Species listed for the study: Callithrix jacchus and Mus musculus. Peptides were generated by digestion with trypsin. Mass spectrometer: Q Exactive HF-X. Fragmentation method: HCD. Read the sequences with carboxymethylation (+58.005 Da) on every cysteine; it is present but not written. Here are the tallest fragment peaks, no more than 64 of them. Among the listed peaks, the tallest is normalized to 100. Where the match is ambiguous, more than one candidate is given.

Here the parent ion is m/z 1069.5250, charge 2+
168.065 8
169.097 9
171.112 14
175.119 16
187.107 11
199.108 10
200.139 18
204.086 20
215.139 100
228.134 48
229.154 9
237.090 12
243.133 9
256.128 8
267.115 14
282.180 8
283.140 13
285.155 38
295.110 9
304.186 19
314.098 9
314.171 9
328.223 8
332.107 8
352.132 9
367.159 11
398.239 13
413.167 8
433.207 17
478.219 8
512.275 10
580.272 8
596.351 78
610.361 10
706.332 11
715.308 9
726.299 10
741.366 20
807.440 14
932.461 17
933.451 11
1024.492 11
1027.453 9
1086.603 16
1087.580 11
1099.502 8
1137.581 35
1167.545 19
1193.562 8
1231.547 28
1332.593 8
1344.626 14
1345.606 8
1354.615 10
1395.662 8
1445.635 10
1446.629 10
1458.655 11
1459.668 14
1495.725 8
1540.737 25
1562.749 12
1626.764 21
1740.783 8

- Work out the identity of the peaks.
  478.219 y4; 726.299 y6 +TM(+15.99); 1027.453 y9 +STL; 1231.547 y11 +GF; 1344.626 y12 +I; 1458.655 y13 +N; 1626.764 y15 +PA; 1740.783 y16 +N; 228.134 b2 +NL; 285.155 b3 +G; 398.239 b4 +I; 512.275 b5 +N; 1167.545 y11-CH4SO; 200.139 a2; 283.140 NPA internal; 314.098 ESD-H2O internal; 332.107 ESD internal; 1459.668 y13 13C

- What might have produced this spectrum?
  1. NLGINPANIGFSTLTM(+15.99)ESDK (99%)

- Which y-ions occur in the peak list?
  y4, y6, y9, y11, y12, y13, y15 and y16.

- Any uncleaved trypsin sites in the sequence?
  No missed cleavages.

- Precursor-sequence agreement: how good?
  m/z (calc) = 1069.5253; error = -0.3 ppm.